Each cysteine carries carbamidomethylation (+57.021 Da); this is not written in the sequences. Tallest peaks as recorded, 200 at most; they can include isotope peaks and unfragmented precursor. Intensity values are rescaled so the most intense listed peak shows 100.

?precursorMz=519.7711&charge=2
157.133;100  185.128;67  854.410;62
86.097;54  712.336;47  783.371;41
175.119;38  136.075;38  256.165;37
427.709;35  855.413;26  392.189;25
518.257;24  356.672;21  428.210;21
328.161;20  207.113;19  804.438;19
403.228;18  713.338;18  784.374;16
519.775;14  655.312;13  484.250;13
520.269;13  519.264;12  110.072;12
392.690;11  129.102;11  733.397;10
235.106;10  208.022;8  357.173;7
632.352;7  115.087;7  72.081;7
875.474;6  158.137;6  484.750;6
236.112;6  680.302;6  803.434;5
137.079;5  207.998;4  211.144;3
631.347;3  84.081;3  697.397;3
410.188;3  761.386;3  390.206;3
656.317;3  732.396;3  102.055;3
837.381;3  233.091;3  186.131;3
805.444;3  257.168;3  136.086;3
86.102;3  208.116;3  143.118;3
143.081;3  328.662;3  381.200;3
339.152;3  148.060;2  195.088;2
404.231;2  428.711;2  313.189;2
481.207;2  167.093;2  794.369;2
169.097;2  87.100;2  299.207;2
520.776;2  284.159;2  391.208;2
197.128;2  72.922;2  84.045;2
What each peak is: 175.119 = y1 +R, 403.228 = y3 +LD, 655.312 = y5 +HD, 328.161 = y5++, 712.336 = y6 +G, 356.672 = y6++, 783.371 = y7 +A, 392.189 = y7++, 854.410 = y8 +A, 427.709 = y8++, 484.250 = y9++ +L, 185.128 = b2 +AL, 256.165 = b3 +A, 837.381 = y8-NH3, 157.133 = a2, 115.087 = int AA-CO, 143.081 = int AA, 167.093 = int GH-CO, 195.088 = int GH, 313.189 = int LAAG, 481.207 = int HDLD, 86.097 = imm(L/I), 110.072 = imm(H), 87.100 = imm(L/I) M+1, 158.137 = a2 M+1, 186.131 = b2 M+1, 257.168 = b3 M+1, 328.662 = y5++ M+1, 357.173 = y6++ M+1, 392.690 = y7++ M+1, 404.231 = y3 M+1, 428.210 = y8++ M+1, 428.711 = y8++ M+2, 484.750 = y9++ M+1, 656.317 = y5 M+1, 713.338 = y6 M+1, 784.374 = y7 M+1, 855.413 = y8 M+1
Interpretation: ALAAGHDLDR
Certainty: confident, 99%
Could also be: nothing close
Molecular formula: C43H71N15O15 | Calculated monoisotopic mass: 1037.5254 Da | Mass error: +2.2 ppm | Share of listed intensity explained: 72% | Backbone bonds with an ion: 7 of 9 | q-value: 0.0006 | Source protein: Fructose-1,6-bisphosphatase (glpX, A0A9R0UD66) | Location: 238-247 | Neutral mass: 1037.528 Da | Residues the ladder does not order: H6-D7, L8-D9
Further peaks fit a co-eluting peptide: YAATIQSQR/2 at m/z 519.27, with 235.106 = b2, 390.206 = y3, 631.347 = y5, 732.396 = y6, 803.434 = y7

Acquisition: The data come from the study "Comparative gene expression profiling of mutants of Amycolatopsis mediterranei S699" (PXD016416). The sample analysed here came from Amycolatopsis mediterranei S699. Sample details: material: cells. Proteins were digested with trypsin. Recorded on Q Exactive.